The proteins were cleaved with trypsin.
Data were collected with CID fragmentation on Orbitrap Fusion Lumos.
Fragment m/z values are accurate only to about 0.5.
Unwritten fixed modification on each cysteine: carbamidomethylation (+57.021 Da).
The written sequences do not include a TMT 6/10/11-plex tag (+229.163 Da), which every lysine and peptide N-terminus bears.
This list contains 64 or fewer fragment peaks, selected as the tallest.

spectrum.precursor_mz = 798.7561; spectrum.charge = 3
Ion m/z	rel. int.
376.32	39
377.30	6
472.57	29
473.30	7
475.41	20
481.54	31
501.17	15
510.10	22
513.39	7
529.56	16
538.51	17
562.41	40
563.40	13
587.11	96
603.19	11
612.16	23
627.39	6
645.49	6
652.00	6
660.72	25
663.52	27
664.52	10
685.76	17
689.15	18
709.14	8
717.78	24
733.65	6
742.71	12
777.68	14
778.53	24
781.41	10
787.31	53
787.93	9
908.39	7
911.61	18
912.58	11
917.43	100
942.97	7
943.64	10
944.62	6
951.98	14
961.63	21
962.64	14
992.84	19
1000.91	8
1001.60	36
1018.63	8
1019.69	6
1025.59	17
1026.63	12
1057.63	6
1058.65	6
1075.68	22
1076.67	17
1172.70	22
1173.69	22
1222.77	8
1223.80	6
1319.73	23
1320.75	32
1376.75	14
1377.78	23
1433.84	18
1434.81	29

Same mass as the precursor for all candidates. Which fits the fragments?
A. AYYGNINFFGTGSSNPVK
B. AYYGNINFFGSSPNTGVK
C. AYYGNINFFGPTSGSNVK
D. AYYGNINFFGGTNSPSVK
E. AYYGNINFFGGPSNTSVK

Candidate E.

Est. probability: 0.99
Identified fragments:
y1 376.32
y1 13C 377.30
y2 475.41
y7++ 481.54
y8++ 510.10
b7++ 513.39
y9-H2O++ 529.56
y9++ 538.51
y3 562.41
y3 13C 563.40
b8++ 587.11
y10++ 612.16
b3 627.39
y4-H2O 645.49
b9++ 660.72
y4 663.52
y4 13C 664.52
y11++ 685.76
b10++ 689.15
b11++ 717.78
y12-H2O++ 733.65
y12++ 742.71
y5 777.68
b5-NH3 781.41
b6 911.61
b6 13C 912.58
b15++ 917.43
y7-H2O 943.64
y7 961.63
y7 13C 962.64
y8 1018.63
y8 13C 1019.69
b7 1025.59
b7 13C 1026.63
y9-H2O 1057.63
y9-NH3 1058.65
y9 1075.68
y9 13C 1076.67
b8 1172.70
y10 1222.77
y10 13C 1223.80
b9 1319.73
b10 1376.75
b11 1433.84